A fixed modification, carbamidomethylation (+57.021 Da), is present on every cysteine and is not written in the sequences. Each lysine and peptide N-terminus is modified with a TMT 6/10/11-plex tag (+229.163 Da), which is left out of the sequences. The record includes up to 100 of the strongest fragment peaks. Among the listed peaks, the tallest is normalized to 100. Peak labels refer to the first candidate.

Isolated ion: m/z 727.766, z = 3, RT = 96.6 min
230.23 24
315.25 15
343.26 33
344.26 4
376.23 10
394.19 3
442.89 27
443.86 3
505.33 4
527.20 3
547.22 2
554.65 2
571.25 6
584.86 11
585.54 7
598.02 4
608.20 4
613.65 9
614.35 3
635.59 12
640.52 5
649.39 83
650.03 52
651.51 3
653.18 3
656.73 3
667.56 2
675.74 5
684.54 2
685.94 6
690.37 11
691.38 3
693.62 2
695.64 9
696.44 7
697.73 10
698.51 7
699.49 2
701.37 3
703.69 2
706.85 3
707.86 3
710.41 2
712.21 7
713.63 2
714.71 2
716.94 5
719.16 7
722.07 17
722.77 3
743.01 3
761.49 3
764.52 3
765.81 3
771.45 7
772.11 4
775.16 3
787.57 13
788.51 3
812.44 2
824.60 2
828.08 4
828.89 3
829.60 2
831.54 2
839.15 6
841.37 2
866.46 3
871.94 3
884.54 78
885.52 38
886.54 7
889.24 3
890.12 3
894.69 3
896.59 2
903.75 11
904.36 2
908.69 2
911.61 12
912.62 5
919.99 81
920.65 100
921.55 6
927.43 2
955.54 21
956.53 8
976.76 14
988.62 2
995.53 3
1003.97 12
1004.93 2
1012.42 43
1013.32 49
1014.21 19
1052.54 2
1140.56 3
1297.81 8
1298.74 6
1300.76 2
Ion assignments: 315.25 (a(1)) | 343.26 (b(1)) | 376.23 (y(1)) | 442.89 (y(6) 2+) | 505.33 (y(2)) | 584.86 (b(7) 2+) | 613.65 (y(13) 3+) | 649.39 (b(8) 2+) | 685.94 (y(8) 2+) | 690.37 (y(4)) | 691.38 (y(4) 13C) | 697.73 (b(9) 2+) | 722.07 (precursor-H2O 3+) | 743.01 (y(9) 2+) | 771.45 (y(10) 2+) | 775.16 (b(11) 2+) | 787.57 (y(5)) | 788.51 (y(5) 13C) | 828.08 (y(11) 2+) | 839.15 (b(12) 2+) | 866.46 (y(6)-H2O) | 884.54 (y(6)) | 885.52 (y(6) 13C) | 903.75 (b(13) 2+) | 919.99 (y(13) 2+) | 1297.81 (b(8)) | 1298.74 (b(8) 13C)
Suggested sequence: LPSLGNKEPPGQEK - near certain, 99%
PTMs: only the fixed ones
Monoisotopic mass: 2180.2774 Da
Explained intensity: 46%
Cleavages seen: 12 of 13
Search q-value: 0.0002
Organism: Homo sapiens
Observed mass: 2180.276 Da
Residues the ladder does not order: P2-S3

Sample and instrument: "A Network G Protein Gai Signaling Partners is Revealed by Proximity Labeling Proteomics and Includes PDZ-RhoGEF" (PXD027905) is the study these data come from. Sample: Homo sapiens. The digestion used trypsin. Fragmentation was carried out by CID, with Orbitrap Fusion as the instrument. MS2 resolution: low (0.5 m/z tolerance).